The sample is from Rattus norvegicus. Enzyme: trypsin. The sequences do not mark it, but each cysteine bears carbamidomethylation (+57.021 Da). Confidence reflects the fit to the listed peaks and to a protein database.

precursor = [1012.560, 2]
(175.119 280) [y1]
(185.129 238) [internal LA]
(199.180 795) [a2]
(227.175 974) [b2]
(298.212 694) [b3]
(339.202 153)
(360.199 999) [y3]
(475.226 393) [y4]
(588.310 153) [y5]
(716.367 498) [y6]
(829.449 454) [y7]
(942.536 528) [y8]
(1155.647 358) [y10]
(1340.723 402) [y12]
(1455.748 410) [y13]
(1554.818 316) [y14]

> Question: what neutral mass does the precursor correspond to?
From (m/z − 1.00728) × 2 we get 2023.105 Da.

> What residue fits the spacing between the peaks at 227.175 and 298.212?
The observed gap, 71.037, agrees with the residue mass of alanine (A), 71.037.

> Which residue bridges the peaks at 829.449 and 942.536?
Gap of 113.087 observed, consistent with residue mass 113.084 for leucine or isoleucine (L/I).

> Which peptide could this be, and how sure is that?
ILAATVDNANVLLQIDNAR - firm, 99%

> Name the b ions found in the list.
b2 and b3.